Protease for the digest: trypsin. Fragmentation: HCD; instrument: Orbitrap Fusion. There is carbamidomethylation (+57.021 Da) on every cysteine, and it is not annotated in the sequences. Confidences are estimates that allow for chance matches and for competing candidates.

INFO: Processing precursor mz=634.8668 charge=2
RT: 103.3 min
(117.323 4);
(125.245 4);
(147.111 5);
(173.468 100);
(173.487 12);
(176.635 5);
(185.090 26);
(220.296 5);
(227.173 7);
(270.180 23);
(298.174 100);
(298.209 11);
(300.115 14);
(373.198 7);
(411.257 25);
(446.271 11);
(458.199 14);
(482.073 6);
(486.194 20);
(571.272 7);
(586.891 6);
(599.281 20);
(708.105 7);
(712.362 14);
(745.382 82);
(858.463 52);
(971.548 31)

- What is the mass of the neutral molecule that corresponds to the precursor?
  1267.719 Da. Working: subtract the proton mass 1.00728 from the m/z, then multiply by 2.

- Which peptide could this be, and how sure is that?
  #1 (ac)-AALILPSDWIK - 0.99

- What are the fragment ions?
  147.111 y1, 446.271 y3, 745.382 y6, 373.198 y6++, 858.463 y7, 971.548 y8, 185.090 b2, 298.174 b3, 411.257 b4, 270.180 a3, 227.173 LI internal, 298.209 ALI internal, 300.115 PSD internal, 486.194 PSDW internal, 599.281 PSDWI internal

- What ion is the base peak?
  Peak at m/z 298.174, assigned b3: the first 3 residues (AAL), charge 1+.

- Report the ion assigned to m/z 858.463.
  The annotation at m/z 858.463 is y7, which stands for the last 7 residues (LPSDWIK), charge 1+.